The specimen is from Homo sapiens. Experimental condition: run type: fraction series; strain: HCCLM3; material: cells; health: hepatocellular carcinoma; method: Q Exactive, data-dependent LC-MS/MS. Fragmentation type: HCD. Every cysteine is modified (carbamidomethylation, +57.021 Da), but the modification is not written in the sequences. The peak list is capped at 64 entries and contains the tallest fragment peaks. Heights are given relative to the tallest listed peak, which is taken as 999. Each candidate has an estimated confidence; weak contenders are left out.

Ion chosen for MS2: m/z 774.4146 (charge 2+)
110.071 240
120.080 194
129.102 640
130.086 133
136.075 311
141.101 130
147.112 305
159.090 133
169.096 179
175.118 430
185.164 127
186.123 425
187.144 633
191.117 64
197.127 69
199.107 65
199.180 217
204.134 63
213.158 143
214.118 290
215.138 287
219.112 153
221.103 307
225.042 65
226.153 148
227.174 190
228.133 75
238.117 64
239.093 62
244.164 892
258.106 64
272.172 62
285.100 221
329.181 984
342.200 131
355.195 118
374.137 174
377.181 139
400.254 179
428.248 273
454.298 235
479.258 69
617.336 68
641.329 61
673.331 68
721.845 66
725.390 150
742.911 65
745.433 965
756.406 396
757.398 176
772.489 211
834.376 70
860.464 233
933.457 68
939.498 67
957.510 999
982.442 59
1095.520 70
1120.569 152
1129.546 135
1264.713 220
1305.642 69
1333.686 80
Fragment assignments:
y8: 957.510
b3: 329.181
y6: 745.433
y2: 244.164
y1-H2O: 129.102
a2: 187.144
internal NV-CO: 186.123
Y immonium: 136.075
y1: 147.112
internal NV: 214.118
b2: 215.138
b4: 428.248
y7: 860.464
F immonium: 120.080
a4: 400.254
y9: 1120.569
y2-H2O: 226.153
internal NVY: 377.181
y1-NH3: 130.086
y11: 1333.686
internal IN: 228.133
b2-H2O: 197.127
y8++: 479.258
y8-H2O: 939.498
internal PT: 199.107
Candidate sequences: {"TINVYPN[Deamidated]FRPTPK": "99%"}
Modified residues: deamidation on N7
Molecular formula: C72H110N18O20
Mass error: +0.2 ppm
Bonds covered: 8 of 12
From protein: NADH dehydrogenase [ubiquinone] 1 beta subcomplex subunit 4 (NDUFB4, O95168)
Position in protein: 73-85
Protein's organism: Homo sapiens
Measured neutral mass: 1546.815 Da